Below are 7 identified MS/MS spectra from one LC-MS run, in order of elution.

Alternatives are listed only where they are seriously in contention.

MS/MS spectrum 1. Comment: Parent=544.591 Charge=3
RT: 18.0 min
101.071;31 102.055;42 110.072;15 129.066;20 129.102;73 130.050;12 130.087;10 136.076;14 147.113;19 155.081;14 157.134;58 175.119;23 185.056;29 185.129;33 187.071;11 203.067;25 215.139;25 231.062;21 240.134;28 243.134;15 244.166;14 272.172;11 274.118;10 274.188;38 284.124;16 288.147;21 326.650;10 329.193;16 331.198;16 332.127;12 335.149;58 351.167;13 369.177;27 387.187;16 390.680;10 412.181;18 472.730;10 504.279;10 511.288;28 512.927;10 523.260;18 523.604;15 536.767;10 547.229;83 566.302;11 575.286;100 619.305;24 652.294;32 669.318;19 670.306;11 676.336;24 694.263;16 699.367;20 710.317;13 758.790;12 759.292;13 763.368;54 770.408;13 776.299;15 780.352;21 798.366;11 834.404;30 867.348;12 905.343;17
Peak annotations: 101.071 immonium Q | 102.055 a(1) | 129.102 y(1)-H2O | 130.087 y(1)-NH3 | 147.113 y(1) | 240.134 b(2)-H2O | 244.166 y(2) | 284.124 int EPG | 288.147 y(5)^2 | 326.650 b(6)-H2O^2 | 331.198 y(3) | 332.127 int PM[+15.9949]S | 369.177 b(3)-H2O | 387.187 b(3) | 390.680 b(7)-H2O^2 | 412.181 int PGEQ | 472.730 y(9)-H2O^2 | 511.288 y(5)-CH4SO | 523.260 precursor-CH4SO^3 | 575.286 y(5) | 652.294 b(6)-H2O | 670.306 b(6) | 676.336 y(6) | 699.367 y(7)-CH4SO | 763.368 y(7) | 770.408 y(8)-CH4SO | 780.352 b(7)-H2O | 798.366 b(7) | 834.404 y(8)
Sequences that fit:
1. EKEPGEQASTPM[+15.9949]SPK - 99%
Explained intensity: 50%
Protein match: Huntingtin (Htt, P42859)
Order not fixed by the main ion series: E1-E3, P4-E6, P11-M12

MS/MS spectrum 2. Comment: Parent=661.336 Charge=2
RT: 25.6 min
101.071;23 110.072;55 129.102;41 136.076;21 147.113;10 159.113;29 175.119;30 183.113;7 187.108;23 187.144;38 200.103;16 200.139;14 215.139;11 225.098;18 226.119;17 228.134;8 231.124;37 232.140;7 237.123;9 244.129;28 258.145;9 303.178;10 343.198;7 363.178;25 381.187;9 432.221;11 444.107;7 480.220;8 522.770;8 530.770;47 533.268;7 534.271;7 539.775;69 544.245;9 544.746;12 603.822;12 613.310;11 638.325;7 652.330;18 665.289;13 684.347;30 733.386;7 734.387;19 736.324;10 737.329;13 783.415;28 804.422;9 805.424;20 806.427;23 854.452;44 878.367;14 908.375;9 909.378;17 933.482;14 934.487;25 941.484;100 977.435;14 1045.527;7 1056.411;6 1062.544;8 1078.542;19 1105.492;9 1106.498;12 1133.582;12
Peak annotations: 101.071 immonium Q | 110.072 immonium H | 136.076 immonium Y | 175.119 y(1) | 225.098 int HS | 226.119 b(2)-H2O | 244.129 b(2) | 258.145 int SAV | 303.178 y(2) | 363.178 b(3)-H2O | 381.187 b(3) | 530.770 y(9)-H2O^2 | 539.775 y(9)^2 | 603.822 y(10)^2 | 613.310 y(4) | 638.325 b(6) | 652.330 precursor-H2O^2 | 684.347 y(5) | 783.415 y(6) | 854.452 y(7) | 941.484 y(8) | 1078.542 y(9)
Sequences that fit:
1. DKHSAVAYFQR - 99%
Explained intensity: 52%
Protein match: Neutrophil cytosol factor 2 (Ncf2, O70145)
Order not fixed by the main ion series: Y8-F9

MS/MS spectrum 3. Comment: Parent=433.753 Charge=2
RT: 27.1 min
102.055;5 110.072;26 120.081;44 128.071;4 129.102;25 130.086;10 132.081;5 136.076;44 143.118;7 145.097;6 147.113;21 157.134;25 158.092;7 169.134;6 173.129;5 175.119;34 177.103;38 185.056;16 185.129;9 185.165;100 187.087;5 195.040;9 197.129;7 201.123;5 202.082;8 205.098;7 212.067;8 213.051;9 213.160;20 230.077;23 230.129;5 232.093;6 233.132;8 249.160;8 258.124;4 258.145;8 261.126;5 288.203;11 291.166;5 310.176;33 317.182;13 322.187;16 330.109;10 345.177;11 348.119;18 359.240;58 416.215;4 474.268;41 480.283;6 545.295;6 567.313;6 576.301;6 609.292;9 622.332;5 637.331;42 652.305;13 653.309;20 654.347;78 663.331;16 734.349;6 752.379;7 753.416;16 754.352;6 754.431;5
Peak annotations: 129.102 y(1)-H2O | 130.086 y(1)-NH3 | 136.076 immonium Y | 147.113 y(1) | 185.165 a(2) | 213.160 b(2) | 232.093 int SSG | 258.145 int SGI | 310.176 y(2) | 345.177 int SSGI | 480.283 y(4) | 567.313 y(5) | 654.347 y(6) | 753.416 y(7)
Sequences that fit:
1. LVSSGIYK - 99%
Explained intensity: 37%
Protein match: Anoctamin-6 (Ano6, Q6P9J9)
Order not fixed by the main ion series: G5-I6

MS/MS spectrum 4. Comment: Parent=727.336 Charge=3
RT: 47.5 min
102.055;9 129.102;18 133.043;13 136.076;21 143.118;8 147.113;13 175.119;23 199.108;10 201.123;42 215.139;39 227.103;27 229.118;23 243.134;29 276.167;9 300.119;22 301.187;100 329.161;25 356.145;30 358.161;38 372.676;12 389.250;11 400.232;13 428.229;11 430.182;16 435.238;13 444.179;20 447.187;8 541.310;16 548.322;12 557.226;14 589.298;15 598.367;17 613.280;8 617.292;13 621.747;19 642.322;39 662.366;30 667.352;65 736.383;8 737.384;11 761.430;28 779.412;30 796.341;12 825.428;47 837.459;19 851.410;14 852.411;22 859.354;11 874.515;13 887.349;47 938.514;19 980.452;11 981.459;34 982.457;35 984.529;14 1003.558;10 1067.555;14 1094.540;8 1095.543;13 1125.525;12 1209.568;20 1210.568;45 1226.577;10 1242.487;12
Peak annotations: 102.055 immonium E | 133.043 immonium C(cam) | 136.076 immonium Y | 175.119 y(1) | 356.145 int PEE | 435.238 y(3) | 444.179 b(7)^2 | 548.322 y(4) | 557.226 b(9)^2 | 598.367 y(5)-CH4SO | 613.280 b(5) | 621.747 b(10)^2 | 662.366 y(5) | 761.430 y(6)-CH4SO | 825.428 y(6) | 859.354 a(7) | 874.515 y(7)-CH4SO | 887.349 b(7) | 938.514 y(7) | 1003.558 y(8)-CH4SO | 1067.555 y(8) | 1242.487 b(10)
Sequences that fit:
1. M[+15.9949]PRPDNC[+57.0215]PEELYNIM[+15.9949]IR - 99%
Explained intensity: 31%
Protein match: Tyrosine-protein kinase HCK (Hck, P08103)
Order not fixed by the main ion series: M1-D5, N6-C7, P8-E9, M15-I16

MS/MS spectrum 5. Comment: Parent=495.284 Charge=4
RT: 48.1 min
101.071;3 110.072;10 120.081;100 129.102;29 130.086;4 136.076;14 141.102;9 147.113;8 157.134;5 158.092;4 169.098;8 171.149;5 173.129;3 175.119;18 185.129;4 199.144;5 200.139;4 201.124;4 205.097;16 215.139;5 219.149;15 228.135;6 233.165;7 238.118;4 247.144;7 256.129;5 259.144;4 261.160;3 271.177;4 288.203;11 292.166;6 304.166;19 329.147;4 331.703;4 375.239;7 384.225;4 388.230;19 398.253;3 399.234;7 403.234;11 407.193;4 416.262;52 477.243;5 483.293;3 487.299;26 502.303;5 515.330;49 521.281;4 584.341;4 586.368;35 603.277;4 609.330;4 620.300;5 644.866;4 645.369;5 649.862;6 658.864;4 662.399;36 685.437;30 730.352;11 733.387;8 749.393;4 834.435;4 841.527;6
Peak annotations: 101.071 immonium Q | 120.081 immonium F | 136.076 immonium Y | 141.102 int PA-CO | 158.092 y(1)-NH3 | 169.098 int PA | 175.119 y(1) | 200.139 int NI-CO | 215.139 int IT | 219.149 int VF-CO | 228.135 int NI | 238.118 int PAS-H2O | 247.144 int VF | 256.129 int PAS | 271.177 y(2)-NH3 | 288.203 y(2) | 292.166 b(2) | 329.147 int DVN | 331.703 y(5)^2 | 384.225 int KPAS | 398.253 y(3)-H2O | 399.234 y(3)-NH3 | 407.193 b(3) | 416.262 y(3) | 515.330 y(4) | 603.277 b(5)-NH3 | 609.330 b(11)^2 | 620.300 b(5) | 645.369 y(5)-NH3 | 649.862 b(12)-H2O^2 | 658.864 b(12)^2 | 662.399 y(5) | 733.387 b(6) | 834.435 b(7)
Sequences that fit:
1. YKDVNITKPASVFVQLR - 98%
Explained intensity: 59%
Protein match: Nuclear factor NF-kappa-B p105 subunit (Nfkb1, P25799)
Order not fixed by the main ion series: Y1-K2, V4-N5, K8-S11

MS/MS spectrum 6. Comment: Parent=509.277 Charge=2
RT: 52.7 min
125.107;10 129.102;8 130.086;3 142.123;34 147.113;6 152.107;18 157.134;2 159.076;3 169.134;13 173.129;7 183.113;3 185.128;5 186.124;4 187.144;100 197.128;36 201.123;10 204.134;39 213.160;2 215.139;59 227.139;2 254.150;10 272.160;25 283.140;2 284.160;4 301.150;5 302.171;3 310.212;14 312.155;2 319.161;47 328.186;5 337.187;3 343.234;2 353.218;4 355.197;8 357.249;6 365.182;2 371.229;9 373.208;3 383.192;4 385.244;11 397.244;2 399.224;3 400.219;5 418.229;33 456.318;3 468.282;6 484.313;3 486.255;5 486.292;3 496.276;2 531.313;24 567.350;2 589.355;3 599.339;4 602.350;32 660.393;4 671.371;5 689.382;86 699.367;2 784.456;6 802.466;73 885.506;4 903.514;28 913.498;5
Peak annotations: 129.102 y(1)-H2O | 130.086 y(1)-NH3 | 147.113 y(1) | 456.318 y(4)-H2O | 589.355 y(5) | 660.393 y(6)
Sequences that fit:
1. EDLADTLLK - 90%
Explained intensity: 3%
Order not fixed by the main ion series: E1-L3, D5-L8
Another precursor seems to contribute: LTLSALVDGK (2+, m/z 508.80): 204.134 y(2) | 215.139 b(2) | 319.161 y(3) | 418.229 y(4) | 486.292 b(5) | 531.313 y(5) | 602.350 y(6) | 689.382 y(7) | 802.466 y(8) | 903.514 y(9)

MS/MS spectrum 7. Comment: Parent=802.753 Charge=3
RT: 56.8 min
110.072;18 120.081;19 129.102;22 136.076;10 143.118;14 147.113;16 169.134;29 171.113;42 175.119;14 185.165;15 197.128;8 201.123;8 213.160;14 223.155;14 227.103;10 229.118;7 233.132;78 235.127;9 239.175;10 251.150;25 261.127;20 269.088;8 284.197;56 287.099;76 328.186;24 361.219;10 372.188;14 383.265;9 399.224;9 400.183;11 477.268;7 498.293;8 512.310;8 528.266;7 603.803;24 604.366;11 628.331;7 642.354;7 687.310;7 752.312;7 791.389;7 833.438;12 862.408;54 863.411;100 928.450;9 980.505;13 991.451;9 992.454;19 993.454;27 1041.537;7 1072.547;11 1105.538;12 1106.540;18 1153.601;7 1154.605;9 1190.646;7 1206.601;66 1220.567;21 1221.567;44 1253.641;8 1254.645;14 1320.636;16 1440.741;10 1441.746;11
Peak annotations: 110.072 immonium H | 120.081 immonium F | 129.102 y(1)-H2O | 147.113 y(1) | 223.155 a(2) | 251.150 b(2) | 791.389 y(7) | 928.450 y(8) | 1041.537 y(9)
Sequences that fit:
1. HLVQVDFGNIEIIHSQDLSNK - 90%
Explained intensity: 11%
Protein match: E3 ubiquitin-protein ligase RNF213 (Rnf213, E9Q555)
Order not fixed by the main ion series: H1-L2, V3-I12, S15-N20
Another precursor seems to contribute: AVLVDLEPGTMDSVR (2+, m/z 801.41): 171.113 b(2) | 175.119 y(1) | 284.197 b(3) | 361.219 y(3) | 383.265 b(4) | 498.293 b(5) | 862.408 y(8) | 991.451 y(9)

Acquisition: Species of origin: Mus musculus. Methanol-fixed infected cells (2 h post-infection) stained for GBP2 and T. gondii; AutoSTOMP 2-photon photo-biotinylation of target regions; urea/SDS lysis, streptavidin bead enrichment, SDS elution, trypsin digestion; label-free LC-MS/MS on Q Exactive HF. The sample: strain: T. gondii ME49 expressing GFP and luciferase; material: bone marrow-derived dendritic cells; treatment: Toxoplasma gondii infection; time: 2 h post-infection. enzyme=trypsin. Spectra were recorded on Q Exactive HF using HCD fragmentation.